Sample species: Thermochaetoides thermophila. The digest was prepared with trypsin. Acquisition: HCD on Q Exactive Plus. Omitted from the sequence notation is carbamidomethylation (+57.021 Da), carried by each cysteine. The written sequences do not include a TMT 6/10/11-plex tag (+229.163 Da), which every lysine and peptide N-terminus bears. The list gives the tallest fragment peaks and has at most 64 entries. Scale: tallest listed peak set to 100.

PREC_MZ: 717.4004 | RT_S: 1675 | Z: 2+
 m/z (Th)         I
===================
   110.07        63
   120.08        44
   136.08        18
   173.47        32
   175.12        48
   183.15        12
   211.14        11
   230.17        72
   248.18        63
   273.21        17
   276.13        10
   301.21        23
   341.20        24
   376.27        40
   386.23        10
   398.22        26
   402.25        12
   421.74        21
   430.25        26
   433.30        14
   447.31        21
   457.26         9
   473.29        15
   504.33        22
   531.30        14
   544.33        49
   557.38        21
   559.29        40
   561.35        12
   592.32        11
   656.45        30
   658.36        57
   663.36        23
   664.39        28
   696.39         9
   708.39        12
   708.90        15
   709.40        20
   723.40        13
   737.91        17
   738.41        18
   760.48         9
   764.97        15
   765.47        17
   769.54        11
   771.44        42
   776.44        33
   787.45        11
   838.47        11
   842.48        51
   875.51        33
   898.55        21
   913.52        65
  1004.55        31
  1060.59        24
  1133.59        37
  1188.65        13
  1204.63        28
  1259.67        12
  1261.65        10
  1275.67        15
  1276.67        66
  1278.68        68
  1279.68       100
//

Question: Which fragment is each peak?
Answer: 120.08 (Imm-F); 175.12 (y1); 230.17 (whole tag); 273.21 (a1); 301.21 (b1); 402.25 (a2); 430.25 (b2); 531.30 (a3); 559.29 (b3); 592.32 (y5); 658.36 (b4); 663.36 (y6); 708.39 (parent-H2O++); 708.90 (parent-H2O++ 13C); 709.40 (parent-H2O++ 13C2); 771.44 (b5); 776.44 (y7); 842.48 (b6); 875.51 (y8); 913.52 (b7); 1004.55 (y9); 1060.59 (b8); 1133.59 (y10); 1188.65 (b9)

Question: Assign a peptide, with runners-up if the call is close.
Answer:
#1 AEEVIAAFQAR | confident

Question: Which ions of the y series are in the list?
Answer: y1, y5, y6, y7, y8, y9 and y10.

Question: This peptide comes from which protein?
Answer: FHA domain-containing protein (CTHT_0004180, G0RZU1, Chaetomium thermophilum), residues 611 to 621.

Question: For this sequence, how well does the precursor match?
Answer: That is an error of -1.0 ppm, since the calculated m/z is 717.4011.

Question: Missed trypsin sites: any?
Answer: The peptide contains none.